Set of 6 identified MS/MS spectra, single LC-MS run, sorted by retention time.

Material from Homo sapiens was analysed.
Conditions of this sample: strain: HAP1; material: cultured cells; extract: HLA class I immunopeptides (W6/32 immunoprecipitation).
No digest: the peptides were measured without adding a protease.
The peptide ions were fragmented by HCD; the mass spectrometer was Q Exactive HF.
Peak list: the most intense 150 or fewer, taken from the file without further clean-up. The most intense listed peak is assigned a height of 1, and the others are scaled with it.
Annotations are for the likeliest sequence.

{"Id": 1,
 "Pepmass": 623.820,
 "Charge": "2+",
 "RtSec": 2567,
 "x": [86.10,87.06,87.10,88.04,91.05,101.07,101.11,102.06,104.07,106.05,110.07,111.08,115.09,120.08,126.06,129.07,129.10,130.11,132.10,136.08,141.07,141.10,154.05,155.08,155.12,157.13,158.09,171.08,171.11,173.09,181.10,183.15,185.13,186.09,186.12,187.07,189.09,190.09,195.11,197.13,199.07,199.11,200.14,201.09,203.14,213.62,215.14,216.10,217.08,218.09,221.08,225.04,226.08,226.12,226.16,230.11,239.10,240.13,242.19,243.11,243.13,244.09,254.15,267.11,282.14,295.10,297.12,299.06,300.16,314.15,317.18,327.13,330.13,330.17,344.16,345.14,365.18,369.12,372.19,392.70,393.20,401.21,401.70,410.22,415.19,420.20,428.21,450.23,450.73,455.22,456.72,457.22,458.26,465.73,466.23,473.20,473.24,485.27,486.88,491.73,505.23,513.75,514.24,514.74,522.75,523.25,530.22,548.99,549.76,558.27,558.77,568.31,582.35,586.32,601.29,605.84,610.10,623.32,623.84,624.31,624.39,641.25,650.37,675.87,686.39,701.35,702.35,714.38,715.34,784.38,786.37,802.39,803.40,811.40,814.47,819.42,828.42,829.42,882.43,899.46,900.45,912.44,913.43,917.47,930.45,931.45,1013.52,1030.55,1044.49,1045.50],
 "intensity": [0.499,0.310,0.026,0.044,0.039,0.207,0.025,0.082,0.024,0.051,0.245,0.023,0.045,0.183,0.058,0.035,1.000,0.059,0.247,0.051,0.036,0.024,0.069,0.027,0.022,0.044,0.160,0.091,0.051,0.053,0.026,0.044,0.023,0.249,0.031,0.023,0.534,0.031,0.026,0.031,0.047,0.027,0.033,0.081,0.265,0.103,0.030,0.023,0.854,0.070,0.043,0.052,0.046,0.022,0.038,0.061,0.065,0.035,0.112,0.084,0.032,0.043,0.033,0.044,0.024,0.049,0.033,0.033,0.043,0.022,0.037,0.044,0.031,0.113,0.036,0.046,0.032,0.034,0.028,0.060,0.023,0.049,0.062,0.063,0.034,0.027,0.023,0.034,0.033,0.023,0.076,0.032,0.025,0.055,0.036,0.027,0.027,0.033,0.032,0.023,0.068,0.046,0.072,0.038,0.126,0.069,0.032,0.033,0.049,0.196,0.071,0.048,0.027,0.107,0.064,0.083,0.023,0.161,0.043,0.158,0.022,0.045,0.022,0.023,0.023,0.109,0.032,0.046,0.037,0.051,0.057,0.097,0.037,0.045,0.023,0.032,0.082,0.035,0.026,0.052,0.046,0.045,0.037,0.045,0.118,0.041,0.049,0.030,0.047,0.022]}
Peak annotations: 132.10 is y1 | 203.14 is y2 | 317.18 is y3 | 917.47 is y8 | 1030.55 is y9 | 217.08 is b2 | 330.17 is b3 | 458.26 is b4 | 586.32 is b5 | 701.35 is b6 | 802.39 is b7 | 401.70 is b7++ | 930.45 is b8 | 465.73 is b8++ | 1044.49 is b9 | 522.75 is b9++ | 558.27 is b10++ | 185.13 is y2-H2O | 300.16 is y3-NH3 | 428.21 is y4-NH3 | 899.46 is y8-H2O | 900.45 is y8-NH3 | 450.23 is y8-H2O++ | 1013.52 is y9-NH3 | 199.07 is b2-H2O | 568.31 is b5-H2O | 784.38 is b7-H2O | 392.70 is b7-H2O++ | 912.44 is b8-H2O | 913.43 is b8-NH3 | 456.72 is b8-H2O++ | 513.75 is b9-H2O++ | 514.24 is b9-NH3++ | 549.76 is b10-NH3++ | 189.09 is a2 | 158.09 is internal NA-CO | 186.09 is internal NA | 215.14 is internal EL-CO | 216.10 is internal QD-CO | 230.11 is internal TQ | 242.19 is internal LK | 243.11 is internal QN | 243.13 is internal EL | 244.09 is internal QD | 314.15 is internal QNA | 327.13 is internal QDT-H2O | 344.16 is internal TQN | 345.14 is internal QDT | 372.19 is internal KQD | 415.19 is internal TQNA | 473.20 is internal QDTQ | 473.24 is internal KQDT | 485.27 is internal LKQD | 86.10 is L/I immonium | 87.06 is N immonium | 88.04 is D immonium | 101.07 is Q immonium | 101.11 is K immonium | 102.06 is E immonium | 87.10 is L/I immonium 13C | 190.09 is a2 13C | 218.09 is b2 13C | 393.20 is b7-H2O++ 13C | 450.73 is y8-H2O++ 13C | 457.22 is b8-H2O++ 13C | 466.23 is b8++ 13C | 514.74 is b9-NH3++ 13C | 523.25 is b9++ 13C | 558.77 is b10++ 13C | 702.35 is b6 13C | 803.40 is b7 13C | 931.45 is b8 13C | 1045.50 is b9 13C
Call: SELKQDTQNAL, 0.99
Molecular formula: C51H87N15O21; Matched intensity: 59%; Protein match: Trafficking protein particle complex subunit 11 (TRAPPC11, Q7Z392); Order not fixed by the main ion series: S1-E2

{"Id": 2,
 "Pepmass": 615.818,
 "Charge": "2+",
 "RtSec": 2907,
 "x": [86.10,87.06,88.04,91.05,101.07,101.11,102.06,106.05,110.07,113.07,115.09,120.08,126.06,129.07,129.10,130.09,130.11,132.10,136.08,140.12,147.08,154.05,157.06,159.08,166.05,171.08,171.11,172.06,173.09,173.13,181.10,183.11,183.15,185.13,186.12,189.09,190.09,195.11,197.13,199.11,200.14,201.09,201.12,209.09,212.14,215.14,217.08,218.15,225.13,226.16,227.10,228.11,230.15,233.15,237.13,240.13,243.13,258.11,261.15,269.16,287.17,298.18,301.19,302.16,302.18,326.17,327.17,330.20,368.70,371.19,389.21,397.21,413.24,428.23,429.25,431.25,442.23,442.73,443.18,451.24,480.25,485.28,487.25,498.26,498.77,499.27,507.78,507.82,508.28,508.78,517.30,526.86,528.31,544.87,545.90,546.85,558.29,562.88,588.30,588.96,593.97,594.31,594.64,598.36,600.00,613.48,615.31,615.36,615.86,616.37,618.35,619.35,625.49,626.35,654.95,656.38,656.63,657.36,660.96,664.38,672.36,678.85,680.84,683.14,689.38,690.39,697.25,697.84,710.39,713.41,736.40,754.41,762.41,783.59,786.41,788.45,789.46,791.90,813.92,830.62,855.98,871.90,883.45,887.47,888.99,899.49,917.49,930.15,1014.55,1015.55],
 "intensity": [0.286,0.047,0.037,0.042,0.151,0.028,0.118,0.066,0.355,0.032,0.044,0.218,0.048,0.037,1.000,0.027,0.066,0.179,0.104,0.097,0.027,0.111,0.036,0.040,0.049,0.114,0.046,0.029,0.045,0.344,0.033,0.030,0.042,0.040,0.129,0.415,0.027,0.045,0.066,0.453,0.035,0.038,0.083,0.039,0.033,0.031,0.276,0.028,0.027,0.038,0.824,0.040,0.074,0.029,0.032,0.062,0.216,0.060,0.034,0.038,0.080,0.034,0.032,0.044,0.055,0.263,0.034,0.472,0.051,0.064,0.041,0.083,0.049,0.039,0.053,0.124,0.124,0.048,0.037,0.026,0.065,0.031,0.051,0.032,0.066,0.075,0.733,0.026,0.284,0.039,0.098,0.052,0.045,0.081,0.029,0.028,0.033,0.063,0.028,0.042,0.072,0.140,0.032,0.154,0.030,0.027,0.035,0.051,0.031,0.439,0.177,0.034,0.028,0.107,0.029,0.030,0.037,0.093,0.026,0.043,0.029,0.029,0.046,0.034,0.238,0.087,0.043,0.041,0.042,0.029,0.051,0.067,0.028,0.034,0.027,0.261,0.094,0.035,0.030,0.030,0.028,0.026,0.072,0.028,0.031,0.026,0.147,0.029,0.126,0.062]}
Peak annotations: 132.10 is y1 | 261.15 is y2 | 389.21 is y3 | 517.30 is y4 | 618.35 is y5 | 689.38 is y6 | 788.45 is y7 | 917.49 is y8 | 1014.55 is y9 | 507.78 is y9++ | 217.08 is b2 | 443.18 is b4 | 243.13 is y2-H2O | 371.19 is y3-H2O | 672.36 is y6-NH3 | 899.49 is y8-H2O | 498.77 is y9-H2O++ | 499.27 is y9-NH3++ | 189.09 is a2 | 301.19 is internal ATK | 326.17 is internal PEV | 397.21 is internal PEVA | 429.25 is internal ATKQ | 487.25 is internal TKQE | 498.26 is internal PEVAT | 626.35 is internal PEVATK | 86.10 is L/I immonium | 101.07 is Q immonium | 101.11 is K immonium | 102.06 is E immonium | 190.09 is a2 13C | 327.17 is internal PEV 13C | 508.28 is y9++ 13C | 508.78 is y9++ 13C2 | 619.35 is y5 13C | 690.39 is y6 13C | 789.46 is y7 13C | 1015.55 is y9 13C
Call: SEPEVATKQEL, 0.99
Molecular formula: C52H87N13O21; Matched intensity: 36%; Protein match: DNA ligase 1 (LIG1, P18858); Order not fixed by the main ion series: S1-E2

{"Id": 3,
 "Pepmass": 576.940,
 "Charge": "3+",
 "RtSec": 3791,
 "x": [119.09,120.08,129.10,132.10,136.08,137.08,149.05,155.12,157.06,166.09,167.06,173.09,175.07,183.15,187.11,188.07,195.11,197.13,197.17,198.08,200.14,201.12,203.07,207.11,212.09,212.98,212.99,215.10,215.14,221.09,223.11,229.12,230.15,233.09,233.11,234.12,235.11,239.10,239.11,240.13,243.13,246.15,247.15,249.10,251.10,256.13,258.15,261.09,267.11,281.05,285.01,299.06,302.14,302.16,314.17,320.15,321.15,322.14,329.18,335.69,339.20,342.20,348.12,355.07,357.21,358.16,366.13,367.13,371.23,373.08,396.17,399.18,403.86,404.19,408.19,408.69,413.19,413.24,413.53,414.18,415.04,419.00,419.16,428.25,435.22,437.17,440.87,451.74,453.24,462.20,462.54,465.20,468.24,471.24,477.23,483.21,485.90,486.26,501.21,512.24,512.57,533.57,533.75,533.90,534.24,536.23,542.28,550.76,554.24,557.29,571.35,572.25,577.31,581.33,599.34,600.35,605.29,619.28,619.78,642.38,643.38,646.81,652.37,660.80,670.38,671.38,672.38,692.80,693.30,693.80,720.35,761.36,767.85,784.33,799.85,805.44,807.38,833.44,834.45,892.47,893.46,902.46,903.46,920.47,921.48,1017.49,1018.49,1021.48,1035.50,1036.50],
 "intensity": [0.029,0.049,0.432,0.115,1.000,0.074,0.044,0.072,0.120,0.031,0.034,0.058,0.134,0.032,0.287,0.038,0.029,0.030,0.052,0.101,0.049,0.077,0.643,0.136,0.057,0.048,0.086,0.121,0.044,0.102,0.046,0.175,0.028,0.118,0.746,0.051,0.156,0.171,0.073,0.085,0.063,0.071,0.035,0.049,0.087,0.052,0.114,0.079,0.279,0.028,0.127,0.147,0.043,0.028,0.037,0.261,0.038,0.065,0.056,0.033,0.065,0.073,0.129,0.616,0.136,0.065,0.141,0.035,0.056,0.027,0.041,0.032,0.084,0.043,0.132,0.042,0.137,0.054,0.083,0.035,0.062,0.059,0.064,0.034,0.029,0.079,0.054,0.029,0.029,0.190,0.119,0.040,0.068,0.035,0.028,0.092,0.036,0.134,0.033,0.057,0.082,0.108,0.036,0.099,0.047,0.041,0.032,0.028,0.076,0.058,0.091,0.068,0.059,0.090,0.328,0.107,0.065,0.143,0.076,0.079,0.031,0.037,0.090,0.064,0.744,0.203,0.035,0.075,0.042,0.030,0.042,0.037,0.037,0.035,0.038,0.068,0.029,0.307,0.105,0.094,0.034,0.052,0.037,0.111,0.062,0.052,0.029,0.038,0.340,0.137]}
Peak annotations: 132.10 is y1 | 246.15 is y2 | 267.11 is b2 | 414.18 is b3 | 501.21 is b4 | 572.25 is b5 | 408.19 is b7++ | 550.76 is b10++ | 619.28 is b11++ | 692.80 is b12++ | 229.12 is y2-NH3 | 428.25 is y4-CH4SO | 784.33 is y7-NH3 | 249.10 is b2-H2O | 396.17 is b3-H2O | 554.24 is b5-H2O | 399.18 is b7-H2O++ | 239.11 is a2 | 120.08 is F immonium | 408.69 is b7++ 13C | 619.78 is b11++ 13C | 693.30 is b12++ 13C | 693.80 is b12++ 13C2
Call: HEFSAKDIDGHM[Oxidation]VNL, 0.90
Molecular formula: C74H113N21O25S; Matched intensity: 11%; Protein match: Phospholipid hydroperoxide glutathione peroxidase GPX4 (GPX4, P36969); Order not fixed by the main ion series: H1-E2, K6-D7, I8-G10
Likely also present: KEVEIAYSDV (2+), giving 233.11 is y2 | 258.15 is b2 | 320.15 is y3 | 357.21 is b3 | 483.21 is y4 | 486.26 is b4 | 599.34 is b5 | 670.38 is b6 | 833.44 is b7 | 920.47 is b8 | 1035.50 is b9

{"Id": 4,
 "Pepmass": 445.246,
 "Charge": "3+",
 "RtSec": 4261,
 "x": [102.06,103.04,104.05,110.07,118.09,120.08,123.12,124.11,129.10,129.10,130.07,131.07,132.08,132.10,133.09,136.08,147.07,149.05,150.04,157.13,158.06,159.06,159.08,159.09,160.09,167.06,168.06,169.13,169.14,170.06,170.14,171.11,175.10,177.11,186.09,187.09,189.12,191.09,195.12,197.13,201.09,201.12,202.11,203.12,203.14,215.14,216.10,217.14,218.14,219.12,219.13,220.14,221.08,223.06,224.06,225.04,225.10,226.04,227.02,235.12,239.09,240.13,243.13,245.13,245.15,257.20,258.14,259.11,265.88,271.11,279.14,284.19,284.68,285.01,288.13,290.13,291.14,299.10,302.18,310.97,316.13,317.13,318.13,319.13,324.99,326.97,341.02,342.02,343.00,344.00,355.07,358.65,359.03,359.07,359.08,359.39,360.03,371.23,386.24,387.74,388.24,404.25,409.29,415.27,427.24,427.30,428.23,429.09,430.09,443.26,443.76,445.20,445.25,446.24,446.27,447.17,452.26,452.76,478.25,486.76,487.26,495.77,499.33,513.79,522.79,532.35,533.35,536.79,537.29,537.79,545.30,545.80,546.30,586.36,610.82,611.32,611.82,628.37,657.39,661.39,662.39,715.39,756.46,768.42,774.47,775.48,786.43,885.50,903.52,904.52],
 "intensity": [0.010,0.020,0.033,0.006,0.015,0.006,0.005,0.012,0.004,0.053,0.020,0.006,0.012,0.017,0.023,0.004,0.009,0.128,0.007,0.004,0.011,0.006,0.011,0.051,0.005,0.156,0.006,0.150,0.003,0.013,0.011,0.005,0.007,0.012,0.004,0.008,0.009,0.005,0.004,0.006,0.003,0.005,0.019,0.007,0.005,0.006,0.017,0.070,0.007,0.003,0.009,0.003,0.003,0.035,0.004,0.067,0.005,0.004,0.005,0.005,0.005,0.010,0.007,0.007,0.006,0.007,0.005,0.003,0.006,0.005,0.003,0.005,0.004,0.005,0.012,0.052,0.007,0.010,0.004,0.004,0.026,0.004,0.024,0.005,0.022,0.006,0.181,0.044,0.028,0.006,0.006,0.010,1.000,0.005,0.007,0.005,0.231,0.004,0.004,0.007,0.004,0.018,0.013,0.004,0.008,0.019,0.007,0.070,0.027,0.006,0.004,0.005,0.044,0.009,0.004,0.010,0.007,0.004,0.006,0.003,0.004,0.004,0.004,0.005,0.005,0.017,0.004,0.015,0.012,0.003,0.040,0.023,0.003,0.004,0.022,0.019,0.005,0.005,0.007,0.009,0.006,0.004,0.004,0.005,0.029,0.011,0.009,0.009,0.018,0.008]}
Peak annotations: 118.09 is y1 | 189.12 is y2 | 404.25 is y4 | 532.35 is y5 | 661.39 is y6 | 774.47 is y7 | 387.74 is y7++ | 903.52 is y8 | 452.26 is y8++ | 545.30 is y9++ | 610.82 is y10++ | 245.13 is b2 | 171.11 is y2-H2O | 258.14 is y3-H2O | 386.24 is y4-H2O | 756.46 is y7-H2O | 885.50 is y8-H2O | 443.26 is y8-H2O++ | 536.79 is y9-NH3++ | 217.14 is a2 | 102.06 is E immonium | 104.05 is M immonium | 159.09 is W immonium | 160.09 is W immonium 13C | 218.14 is a2 13C | 388.24 is y7++ 13C | 443.76 is y8-H2O++ 13C | 452.76 is y8++ 13C | 533.35 is y5 13C | 537.29 is y9-NH3++ 13C | 537.79 is y9-NH3++ 13C2 | 545.80 is y9++ 13C | 546.30 is y9++ 13C2 | 611.32 is y10++ 13C | 611.82 is y10++ 13C2 | 662.39 is y6 13C | 775.48 is y7 13C | 904.52 is y8 13C
Call: LMWELEKKSAV, 0.90
Molecular formula: C61H100N14O17S; Matched intensity: 15%; Protein match: Eukaryotic translation initiation factor 3 subunit H (EIF3H, O15372); Order not fixed by the main ion series: K8-S9

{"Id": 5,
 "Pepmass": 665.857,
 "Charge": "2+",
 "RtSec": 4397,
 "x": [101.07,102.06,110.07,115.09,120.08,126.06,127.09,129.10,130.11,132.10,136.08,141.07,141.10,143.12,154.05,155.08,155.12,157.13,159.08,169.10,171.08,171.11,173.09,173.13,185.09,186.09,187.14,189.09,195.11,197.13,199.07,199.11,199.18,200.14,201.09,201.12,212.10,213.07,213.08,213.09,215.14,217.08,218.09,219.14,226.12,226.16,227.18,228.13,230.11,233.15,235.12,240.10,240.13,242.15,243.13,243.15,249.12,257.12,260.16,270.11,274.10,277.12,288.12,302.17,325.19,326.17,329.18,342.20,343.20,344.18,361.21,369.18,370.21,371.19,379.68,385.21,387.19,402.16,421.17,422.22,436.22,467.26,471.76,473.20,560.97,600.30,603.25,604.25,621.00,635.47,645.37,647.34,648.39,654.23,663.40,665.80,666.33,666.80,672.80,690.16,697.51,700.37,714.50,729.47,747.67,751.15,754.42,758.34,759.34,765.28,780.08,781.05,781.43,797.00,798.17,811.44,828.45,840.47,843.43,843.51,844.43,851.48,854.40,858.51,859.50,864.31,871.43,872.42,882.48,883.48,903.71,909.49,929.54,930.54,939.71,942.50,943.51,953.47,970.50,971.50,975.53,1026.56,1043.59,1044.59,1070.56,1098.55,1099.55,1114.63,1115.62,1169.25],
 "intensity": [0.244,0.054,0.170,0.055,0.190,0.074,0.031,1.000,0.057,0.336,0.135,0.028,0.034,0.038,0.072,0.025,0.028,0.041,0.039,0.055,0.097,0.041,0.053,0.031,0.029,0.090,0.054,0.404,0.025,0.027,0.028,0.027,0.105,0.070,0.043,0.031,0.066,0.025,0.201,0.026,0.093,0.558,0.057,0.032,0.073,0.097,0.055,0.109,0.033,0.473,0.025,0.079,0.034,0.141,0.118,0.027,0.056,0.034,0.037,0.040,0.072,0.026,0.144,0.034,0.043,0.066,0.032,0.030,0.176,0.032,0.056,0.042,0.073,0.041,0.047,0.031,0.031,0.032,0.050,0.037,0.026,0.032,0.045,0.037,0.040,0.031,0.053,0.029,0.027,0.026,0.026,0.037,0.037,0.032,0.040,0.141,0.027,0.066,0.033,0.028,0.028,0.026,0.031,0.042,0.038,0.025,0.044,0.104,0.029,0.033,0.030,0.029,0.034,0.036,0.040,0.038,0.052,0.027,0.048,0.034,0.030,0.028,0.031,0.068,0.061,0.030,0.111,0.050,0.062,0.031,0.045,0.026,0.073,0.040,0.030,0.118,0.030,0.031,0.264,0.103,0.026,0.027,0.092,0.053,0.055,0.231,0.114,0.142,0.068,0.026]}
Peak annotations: 132.10 is y1 | 233.15 is y2 | 361.21 is y3 | 729.47 is y6 | 858.51 is y7 | 929.54 is y8 | 1043.59 is y9 | 1114.63 is y10 | 217.08 is b2 | 288.12 is b3 | 402.16 is b4 | 473.20 is b5 | 758.34 is b7 | 379.68 is b7++ | 871.43 is b8 | 436.22 is b8++ | 970.50 is b9 | 1098.55 is b10 | 600.30 is b11++ | 215.14 is y2-H2O | 343.20 is y3-H2O | 344.18 is y3-NH3 | 1026.56 is y9-NH3 | 199.07 is b2-H2O | 270.11 is b3-H2O | 854.40 is b8-NH3 | 953.47 is b9-NH3 | 189.09 is a2 | 843.43 is a8 | 942.50 is a9 | 1070.56 is a10 | 257.12 is internal ANA | 329.18 is internal VQT | 101.07 is Q immonium | 102.06 is E immonium | 218.09 is b2 13C | 759.34 is b7 13C | 844.43 is a8 13C | 859.50 is y7 13C | 872.42 is b8 13C | 930.54 is y8 13C | 943.51 is a9 13C | 971.50 is b9 13C | 1044.59 is y9 13C | 1099.55 is b10 13C | 1115.62 is y10 13C
Call: SEANAERIVQTL, 0.99
Molecular formula: C55H95N17O21; Matched intensity: 45%; Protein match: Atypical kinase COQ8B, mitochondrial (COQ8B, Q96D53); Order not fixed by the main ion series: S1-E2

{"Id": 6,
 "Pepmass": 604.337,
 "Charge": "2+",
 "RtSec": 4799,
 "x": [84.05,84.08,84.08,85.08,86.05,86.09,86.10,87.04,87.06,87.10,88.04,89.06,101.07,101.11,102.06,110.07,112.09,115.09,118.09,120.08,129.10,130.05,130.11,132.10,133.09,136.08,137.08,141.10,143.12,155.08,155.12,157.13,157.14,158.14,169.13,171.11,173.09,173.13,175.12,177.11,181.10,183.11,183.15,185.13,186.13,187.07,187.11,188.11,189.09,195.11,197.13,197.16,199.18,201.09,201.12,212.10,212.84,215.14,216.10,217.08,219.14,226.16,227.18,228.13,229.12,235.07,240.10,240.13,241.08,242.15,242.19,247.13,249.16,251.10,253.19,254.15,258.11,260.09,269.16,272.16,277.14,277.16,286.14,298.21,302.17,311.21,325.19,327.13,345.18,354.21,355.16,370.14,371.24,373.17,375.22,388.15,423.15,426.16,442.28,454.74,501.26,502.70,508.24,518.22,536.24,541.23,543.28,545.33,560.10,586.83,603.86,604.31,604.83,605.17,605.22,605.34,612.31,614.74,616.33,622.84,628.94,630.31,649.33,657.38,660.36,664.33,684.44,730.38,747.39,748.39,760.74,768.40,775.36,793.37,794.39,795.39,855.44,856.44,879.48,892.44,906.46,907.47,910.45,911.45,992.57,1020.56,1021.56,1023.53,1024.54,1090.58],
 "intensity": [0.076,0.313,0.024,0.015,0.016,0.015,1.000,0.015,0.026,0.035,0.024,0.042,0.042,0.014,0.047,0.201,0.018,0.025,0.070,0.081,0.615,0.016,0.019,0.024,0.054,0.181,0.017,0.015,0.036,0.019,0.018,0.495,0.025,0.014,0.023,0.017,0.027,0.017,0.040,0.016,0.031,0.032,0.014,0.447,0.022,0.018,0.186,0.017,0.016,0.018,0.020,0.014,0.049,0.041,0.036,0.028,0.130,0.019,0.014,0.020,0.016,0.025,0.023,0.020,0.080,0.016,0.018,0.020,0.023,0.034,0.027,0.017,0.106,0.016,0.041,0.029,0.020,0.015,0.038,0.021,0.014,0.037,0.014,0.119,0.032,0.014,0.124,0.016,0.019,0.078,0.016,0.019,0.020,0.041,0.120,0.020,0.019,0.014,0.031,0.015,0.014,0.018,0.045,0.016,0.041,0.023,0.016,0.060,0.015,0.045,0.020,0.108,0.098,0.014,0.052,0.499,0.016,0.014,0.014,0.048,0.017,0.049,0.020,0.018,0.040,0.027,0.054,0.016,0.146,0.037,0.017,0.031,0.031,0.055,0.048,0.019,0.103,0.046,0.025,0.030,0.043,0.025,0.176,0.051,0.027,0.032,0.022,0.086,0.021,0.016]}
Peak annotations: 118.09 is y1 | 247.13 is y2 | 375.22 is y3 | 545.33 is y5 | 660.36 is y6 | 747.39 is y7 | 910.45 is y8 | 1023.53 is y9 | 185.13 is b2 | 298.21 is b3 | 1090.58 is b10 | 229.12 is y2-H2O | 892.44 is y8-H2O | 157.13 is a2 | 143.12 is internal GL-CO | 171.11 is internal GL | 199.18 is internal LI-CO | 227.18 is internal LI | 242.19 is internal LK | 249.16 is internal IY-CO | 251.10 is internal YS | 260.09 is internal SDG | 277.16 is internal IY | 286.14 is internal DGL | 373.17 is internal SDGL | 423.15 is internal YSDG | 84.05 is E-H2O immonium | 84.08 is K-NH3 immonium | 86.10 is L/I immonium | 88.04 is D immonium | 101.11 is K immonium | 102.06 is E immonium | 136.08 is Y immonium | 85.08 is K-NH3 immonium 13C | 87.10 is L/I immonium 13C | 137.08 is Y immonium 13C | 158.14 is a2 13C | 186.13 is b2 13C | 748.39 is y7 13C | 911.45 is y8 13C | 1024.54 is y9 13C
Call: ALIYSDGLKEV, 0.99
Molecular formula: C55H90N12O18; Matched intensity: 47%; Protein match: Kinetochore-associated protein 1 (KNTC1, P50748); Order not fixed by the main ion series: A1-L2, G7-L8